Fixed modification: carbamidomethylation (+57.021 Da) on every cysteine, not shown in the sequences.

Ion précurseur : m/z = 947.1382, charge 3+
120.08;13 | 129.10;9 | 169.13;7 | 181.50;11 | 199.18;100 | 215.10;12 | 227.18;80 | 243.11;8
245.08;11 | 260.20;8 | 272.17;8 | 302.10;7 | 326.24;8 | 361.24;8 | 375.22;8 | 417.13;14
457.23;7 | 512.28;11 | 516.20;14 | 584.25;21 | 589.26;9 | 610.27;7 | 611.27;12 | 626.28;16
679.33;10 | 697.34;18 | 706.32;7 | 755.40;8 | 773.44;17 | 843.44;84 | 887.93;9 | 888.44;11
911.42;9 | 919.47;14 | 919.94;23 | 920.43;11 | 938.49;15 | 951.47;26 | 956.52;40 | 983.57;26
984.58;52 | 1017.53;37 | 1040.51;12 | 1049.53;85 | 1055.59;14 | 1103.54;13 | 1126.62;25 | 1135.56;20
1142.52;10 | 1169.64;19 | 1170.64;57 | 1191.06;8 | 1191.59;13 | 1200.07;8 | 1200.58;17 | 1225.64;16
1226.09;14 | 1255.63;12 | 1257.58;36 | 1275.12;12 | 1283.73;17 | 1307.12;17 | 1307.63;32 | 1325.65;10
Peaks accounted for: a2 = 199.18, y19 2+ = 1049.53, y7 = 843.44, b2 = 227.18, y8 = 956.52, y19-CH4SO 2+ = 1017.53, y23 2+ = 1257.58, y24 2+ M+1 = 1307.63, y17 2+ = 951.47, y10 = 1126.62, internal PSFHD = 584.25, y21 2+ = 1135.56, internal PSFHDI = 697.34, y24 2+ = 1307.12, y22 2+ M+1 = 1200.58, b9 = 938.49, y9 = 1055.59, internal DEGD = 417.13, y17-CH4SO 2+ = 919.47, imm(F) = 120.08, y24-CH4SO 2+ = 1275.12, y19-H2O 2+ = 1040.51, internal VD = 215.10, y4 = 512.28, internal DE = 245.08, internal PVGYGD = 589.26, y1-H2O = 129.10, y22 2+ = 1200.07, y3 = 375.22, y22-H2O 2+ = 1191.06, y2 = 260.20, b3 = 326.24, y13 2+ = 755.40, internal DEG = 302.10
Peptide call: LLVDEGDPVGYGDHM(+15.99)VAVLPSFHDIK (almost certain, 99%)
Modified residues: oxidation on M15; Chemical formula: C128H195N31O40S; Explained intensity: 65%; Residues whose order the peaks leave open: G6-D7, P8-V9, G10-D13, H14-V16, P20-F22, I25-K26
Apparently also in the isolation window: YGFNQIGEPLPDTVTLK/2 at m/z 946.49, with y3 = 361.24, b5 = 610.27, y7 = 773.44, y9 = 983.57, y11 = 1169.64

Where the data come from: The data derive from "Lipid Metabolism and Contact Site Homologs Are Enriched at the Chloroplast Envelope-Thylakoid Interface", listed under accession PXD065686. The sample derives from Lathyrus oleraceus. Conditions of this sample: material: chloroplast membrane fraction; extract: sucrose gradient membrane fraction, in-gel tryptic digest. Proteolysis: trypsin. Acquired on Orbitrap Eclipse.